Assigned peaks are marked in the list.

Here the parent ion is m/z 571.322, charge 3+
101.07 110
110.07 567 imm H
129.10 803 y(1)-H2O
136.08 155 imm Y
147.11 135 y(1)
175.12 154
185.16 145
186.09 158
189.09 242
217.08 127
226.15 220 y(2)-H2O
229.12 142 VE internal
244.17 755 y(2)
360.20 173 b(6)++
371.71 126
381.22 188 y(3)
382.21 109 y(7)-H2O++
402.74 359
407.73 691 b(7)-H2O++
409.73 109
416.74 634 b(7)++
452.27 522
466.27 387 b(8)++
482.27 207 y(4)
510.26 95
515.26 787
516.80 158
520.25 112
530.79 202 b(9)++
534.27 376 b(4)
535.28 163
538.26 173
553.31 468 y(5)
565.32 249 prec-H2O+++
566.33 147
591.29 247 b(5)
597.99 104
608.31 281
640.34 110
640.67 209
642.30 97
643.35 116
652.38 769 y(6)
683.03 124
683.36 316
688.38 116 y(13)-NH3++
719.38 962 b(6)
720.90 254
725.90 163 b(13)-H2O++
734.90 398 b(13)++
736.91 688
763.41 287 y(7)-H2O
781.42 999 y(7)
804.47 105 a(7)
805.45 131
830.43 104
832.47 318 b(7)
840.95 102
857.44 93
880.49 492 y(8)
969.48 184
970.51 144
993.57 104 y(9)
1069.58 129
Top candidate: YRVDGKLVEVATHPK
Estimated confidence: 0.99
Modifications: none
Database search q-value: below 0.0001
From protein: Type II secretion system protein E (Amuc_1586, B2ULL9)
Location: 192-206
Looks chimeric with: GQYGHVVIDVKPNER (3+), giving y(1) 175.12, b(2) 186.09, y(4) 515.26, b(6) 642.30, y(5) 643.35, b(9) 969.48

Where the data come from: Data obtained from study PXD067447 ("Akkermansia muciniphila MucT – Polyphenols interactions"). This one is from Akkermansia muciniphila ATCC BAA-835. Sample conditions: strain: MucT (ATCC BAA-835); material: cells; medium: basal medium; treatment: vehicle control; time: 21 h. Enzyme: trypsin. Precursors were fragmented using HCD; instrument: Orbitrap Exploris 480.